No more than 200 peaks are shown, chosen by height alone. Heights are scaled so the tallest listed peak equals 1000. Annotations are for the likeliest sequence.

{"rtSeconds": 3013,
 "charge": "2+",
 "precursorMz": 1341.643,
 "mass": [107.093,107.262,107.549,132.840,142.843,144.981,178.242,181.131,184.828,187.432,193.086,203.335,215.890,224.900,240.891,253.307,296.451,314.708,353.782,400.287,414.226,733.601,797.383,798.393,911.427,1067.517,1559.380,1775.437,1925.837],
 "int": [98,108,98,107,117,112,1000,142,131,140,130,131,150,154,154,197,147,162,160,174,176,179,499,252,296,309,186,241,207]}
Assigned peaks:
797.383: y_6
911.427: y_7
1067.517: y_9
798.393: y_6 M+1
Likeliest peptide: IEDDGSVSPVSDISTLGVNPNYLM[Dioxidation]K, 35%
Measured neutral mass: 2681.271 Da

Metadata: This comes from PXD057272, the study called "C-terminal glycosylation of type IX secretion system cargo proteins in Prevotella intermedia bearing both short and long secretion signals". Origin (species): Prevotella intermedia ATCC 25611 = DSM 20706. Sample conditions: strain: ATCC 25611; medium: brain-heart infusion and tryptic soy broth with hemin, vitamin K and cysteine; time: 24 h growth. Peptides were generated by digestion with trypsin. These spectra were measured on Orbitrap Fusion Lumos.